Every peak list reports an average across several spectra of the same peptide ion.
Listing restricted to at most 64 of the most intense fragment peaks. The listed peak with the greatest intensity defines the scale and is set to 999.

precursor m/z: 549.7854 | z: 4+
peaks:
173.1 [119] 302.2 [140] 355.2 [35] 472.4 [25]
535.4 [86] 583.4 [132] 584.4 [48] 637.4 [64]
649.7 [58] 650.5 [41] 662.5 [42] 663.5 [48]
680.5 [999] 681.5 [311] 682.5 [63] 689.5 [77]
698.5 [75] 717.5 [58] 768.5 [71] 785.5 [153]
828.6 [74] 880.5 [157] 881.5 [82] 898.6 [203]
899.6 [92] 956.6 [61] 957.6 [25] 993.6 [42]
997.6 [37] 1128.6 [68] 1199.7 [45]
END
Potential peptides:
#1 IGHVQYSLVAGDEFPGHTLR (high, 99%)
Monoisotopic mass: 2195.1124 Da
Share of listed intensity explained: 75%
Bonds covered: 9 of 19
Stretches of unproven order: I1-Q5, G11-D12, E13-F14, G16-R20
Fragment matches:
b(5)+: 535.4
y(5)+: 583.4
y(5)+ iso1: 584.4
y(6)-H2O+: 662.5
y(6)-NH3+: 663.5
y(6)+: 680.5
y(6)+ iso1: 681.5
b(6)+: 698.5
b(7)-NH3+: 768.5
b(7)+: 785.5
b(8)-H2O+: 880.5
b(8)+: 898.6
b(8)+ iso1: 899.6
y(8)+: 956.6
y(8)+ iso1: 957.6
b(9)+: 997.6
y(10)+: 1128.6
y(11)+: 1199.7

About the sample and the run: The sample was obtained from Zea mays. For these spectra the fragmentation method was HCD. MS2 resolution: low (0.5 m/z tolerance).